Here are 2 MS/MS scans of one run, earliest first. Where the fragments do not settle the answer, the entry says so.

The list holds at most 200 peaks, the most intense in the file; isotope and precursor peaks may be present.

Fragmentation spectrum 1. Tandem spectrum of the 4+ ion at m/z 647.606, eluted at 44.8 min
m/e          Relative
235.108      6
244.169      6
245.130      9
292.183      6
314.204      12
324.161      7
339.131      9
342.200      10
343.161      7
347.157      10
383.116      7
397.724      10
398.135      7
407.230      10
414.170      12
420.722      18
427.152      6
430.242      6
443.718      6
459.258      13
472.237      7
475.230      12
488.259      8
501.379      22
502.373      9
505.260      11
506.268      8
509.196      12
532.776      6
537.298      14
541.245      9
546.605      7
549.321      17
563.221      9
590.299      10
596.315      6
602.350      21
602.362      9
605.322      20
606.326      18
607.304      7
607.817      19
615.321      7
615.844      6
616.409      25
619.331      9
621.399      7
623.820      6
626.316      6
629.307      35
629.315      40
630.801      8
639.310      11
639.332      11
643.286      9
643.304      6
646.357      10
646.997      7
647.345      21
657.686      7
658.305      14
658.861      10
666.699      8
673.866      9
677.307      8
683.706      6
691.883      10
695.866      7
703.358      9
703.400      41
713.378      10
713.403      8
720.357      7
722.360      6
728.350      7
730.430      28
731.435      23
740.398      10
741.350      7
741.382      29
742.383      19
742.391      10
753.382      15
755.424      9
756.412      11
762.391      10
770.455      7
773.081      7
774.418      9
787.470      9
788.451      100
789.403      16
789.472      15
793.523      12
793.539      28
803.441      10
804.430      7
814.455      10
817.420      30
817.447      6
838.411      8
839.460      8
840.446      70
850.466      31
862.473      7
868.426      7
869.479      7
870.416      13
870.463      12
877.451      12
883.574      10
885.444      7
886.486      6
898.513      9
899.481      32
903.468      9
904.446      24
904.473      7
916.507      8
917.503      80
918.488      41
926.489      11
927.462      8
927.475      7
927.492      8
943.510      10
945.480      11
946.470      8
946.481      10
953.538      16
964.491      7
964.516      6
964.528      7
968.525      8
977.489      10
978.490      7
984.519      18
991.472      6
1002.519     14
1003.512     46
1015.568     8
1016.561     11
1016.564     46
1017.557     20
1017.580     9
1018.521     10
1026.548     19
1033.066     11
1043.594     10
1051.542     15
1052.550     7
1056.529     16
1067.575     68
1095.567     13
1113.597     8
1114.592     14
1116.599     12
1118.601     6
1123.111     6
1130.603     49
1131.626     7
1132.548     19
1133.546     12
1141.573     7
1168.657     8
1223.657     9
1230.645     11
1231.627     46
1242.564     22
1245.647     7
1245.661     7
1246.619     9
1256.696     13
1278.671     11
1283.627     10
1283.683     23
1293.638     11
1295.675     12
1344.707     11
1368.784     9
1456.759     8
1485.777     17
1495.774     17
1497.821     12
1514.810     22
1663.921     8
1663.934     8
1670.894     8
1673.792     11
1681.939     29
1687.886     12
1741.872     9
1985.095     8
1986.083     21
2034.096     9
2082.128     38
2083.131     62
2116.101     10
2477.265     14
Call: LDIYPTKVEGQ(+0.98)VINVEGN(+0.98)DKILK 65%; or LDIYPTKVEGQVINVEGN(+0.98)DKILK as its M+1 isotope 30%
Either deamidation, or the instrument picked a heavier isotope.
Explained peaks for the leading candidate:
501.379,y4
616.409,y5
788.451,y7
917.503,y8
459.258,y8(2+)
1016.561,y9
1130.603,y10
1986.083,y18
2083.131,y19
619.331,y22(4+)
342.200,b3
505.260,b4
703.358,b6
1116.599,b10
1245.647,b11
1344.707,b12
1670.894,b15
770.455,y7-H2O
899.481,y8-H2O
1113.597,y10-NH3
756.412,y14-NH3(2+)
870.463,y16-NH3(2+)
984.519,y18-H2O(2+)
1033.066,y19-H2O(2+)
1114.592,y20-H2O(2+)
407.230,b7-H2O(2+)
977.489,b18-H2O(2+)
314.204,a3
343.161,int(NVE)

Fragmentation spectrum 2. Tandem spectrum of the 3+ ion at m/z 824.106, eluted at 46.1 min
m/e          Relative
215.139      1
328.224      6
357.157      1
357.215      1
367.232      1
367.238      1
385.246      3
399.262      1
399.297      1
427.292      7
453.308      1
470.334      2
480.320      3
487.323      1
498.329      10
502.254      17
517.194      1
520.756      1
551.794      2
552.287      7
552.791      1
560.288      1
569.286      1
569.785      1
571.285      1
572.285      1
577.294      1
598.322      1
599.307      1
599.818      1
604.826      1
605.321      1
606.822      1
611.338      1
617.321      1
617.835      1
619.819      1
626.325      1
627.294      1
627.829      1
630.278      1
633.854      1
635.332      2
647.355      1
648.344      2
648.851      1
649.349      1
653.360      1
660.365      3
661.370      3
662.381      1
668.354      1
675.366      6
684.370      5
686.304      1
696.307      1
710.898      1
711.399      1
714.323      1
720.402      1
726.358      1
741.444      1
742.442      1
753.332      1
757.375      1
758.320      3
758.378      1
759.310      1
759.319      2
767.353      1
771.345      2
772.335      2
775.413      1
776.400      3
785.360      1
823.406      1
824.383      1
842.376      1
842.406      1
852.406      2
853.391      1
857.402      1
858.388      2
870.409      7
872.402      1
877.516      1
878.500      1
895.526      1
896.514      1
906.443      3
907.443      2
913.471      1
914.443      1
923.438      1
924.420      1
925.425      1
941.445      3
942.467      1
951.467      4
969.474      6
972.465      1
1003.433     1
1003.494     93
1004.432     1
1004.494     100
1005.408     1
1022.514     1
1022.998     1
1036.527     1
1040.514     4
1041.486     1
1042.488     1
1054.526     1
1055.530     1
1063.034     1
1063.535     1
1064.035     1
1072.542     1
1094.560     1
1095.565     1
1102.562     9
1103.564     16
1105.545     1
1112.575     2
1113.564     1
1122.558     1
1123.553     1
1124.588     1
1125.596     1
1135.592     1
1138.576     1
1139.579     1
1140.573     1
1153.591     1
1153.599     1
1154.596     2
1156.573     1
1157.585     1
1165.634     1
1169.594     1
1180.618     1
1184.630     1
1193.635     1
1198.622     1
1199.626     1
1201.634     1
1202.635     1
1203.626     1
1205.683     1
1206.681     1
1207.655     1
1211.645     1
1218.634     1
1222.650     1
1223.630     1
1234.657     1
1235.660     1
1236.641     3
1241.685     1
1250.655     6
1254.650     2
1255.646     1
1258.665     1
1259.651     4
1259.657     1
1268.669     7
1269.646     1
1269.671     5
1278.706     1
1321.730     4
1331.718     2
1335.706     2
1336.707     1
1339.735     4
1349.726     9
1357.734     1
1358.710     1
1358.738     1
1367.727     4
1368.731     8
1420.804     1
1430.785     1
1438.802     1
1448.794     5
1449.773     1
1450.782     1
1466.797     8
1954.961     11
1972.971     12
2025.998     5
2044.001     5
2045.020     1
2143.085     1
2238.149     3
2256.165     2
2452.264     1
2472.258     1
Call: TLIVAPQTAGC(+57.02)VGVVPMQC(+57.02)LQVK as its M+1 isotope 80%; or TLIVAPQTAGC(+57.02)VGVVPMQ(+0.98)C(+57.02)LQVK 5%
Explained peaks for the leading candidate:
487.323,y4
647.355,y5
775.413,y6
906.443,y7
1003.494,y8
502.254,y8(2+)
1102.562,y9
551.794,y9(2+)
1201.634,y10
1258.665,y11
1357.734,y12
1184.630,y22(2+)
215.139,b2
328.224,b3
427.292,b4
498.329,b5
895.526,b9
1112.575,b11
1211.645,b12
1268.669,b13
1367.727,b14
1466.797,b15
357.215,y3-NH3
1954.961,y18-NH3
2025.998,y19-NH3
1063.034,y20-NH3(2+)
2238.149,y21-NH3
480.320,b5-H2O
877.516,b9-H2O
878.500,b9-NH3
1094.560,b11-H2O
1095.565,b11-NH3
1193.635,b12-H2O
1250.655,b13-H2O
1349.726,b14-H2O
1448.794,b15-H2O
1449.773,b15-NH3
399.297,a4
470.334,a5
1339.735,a14
1438.802,a15
357.157,int(PMQ)
630.278,int(PMQC(+57.02)L)
907.443,y7 isotope
1004.494,y8 isotope
1063.535,y20-NH3(2+) isotope
1064.035,y20-NH3(2+) 2nd isotope
1103.564,y9 isotope
1202.635,y10 isotope
1259.657,y11 isotope
1269.671,b13 isotope
1358.738,y12 isotope
1368.731,b14 isotope
1450.782,b15-NH3 isotope

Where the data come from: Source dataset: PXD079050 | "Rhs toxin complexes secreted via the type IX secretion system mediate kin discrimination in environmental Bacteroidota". organism=Chryseobacterium nematophagum. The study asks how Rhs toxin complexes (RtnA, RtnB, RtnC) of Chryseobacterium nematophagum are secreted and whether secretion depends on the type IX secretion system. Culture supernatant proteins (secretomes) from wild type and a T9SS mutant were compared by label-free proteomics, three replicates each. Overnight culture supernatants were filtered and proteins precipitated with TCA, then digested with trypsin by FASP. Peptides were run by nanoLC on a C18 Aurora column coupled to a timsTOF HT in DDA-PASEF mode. The sample: material: culture supernatant (secreted proteins); genotype: wild type; time: overnight culture; extract: TCA precipitation. Peptides were generated by digestion with trypsin. Data acquired on timsTOF HT.